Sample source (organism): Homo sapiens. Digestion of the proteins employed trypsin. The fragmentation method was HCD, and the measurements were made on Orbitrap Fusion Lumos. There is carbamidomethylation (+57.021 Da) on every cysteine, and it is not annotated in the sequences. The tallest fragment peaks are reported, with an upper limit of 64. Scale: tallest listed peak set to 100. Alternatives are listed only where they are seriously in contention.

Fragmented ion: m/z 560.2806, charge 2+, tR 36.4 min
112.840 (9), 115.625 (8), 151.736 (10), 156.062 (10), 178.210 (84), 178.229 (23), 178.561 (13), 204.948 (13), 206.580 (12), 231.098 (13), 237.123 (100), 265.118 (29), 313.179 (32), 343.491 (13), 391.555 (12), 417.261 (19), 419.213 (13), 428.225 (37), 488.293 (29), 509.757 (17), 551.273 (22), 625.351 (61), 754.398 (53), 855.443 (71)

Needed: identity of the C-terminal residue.
Arginine (R)

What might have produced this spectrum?
TYTEHAK[GG]R (confidence 99%)

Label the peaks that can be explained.
417.261 [y2], 488.293 [y3], 625.351 [y4], 313.179 [y4 2+], 754.398 [y5], 855.443 [y6], 428.225 [y6 2+], 509.757 [y7 2+], 265.118 [b2], 237.123 [a2], 551.273 [precursor-H2O 2+], 231.098 [internal TE]

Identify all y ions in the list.
y2, y3, y4, y5, y6 and y7.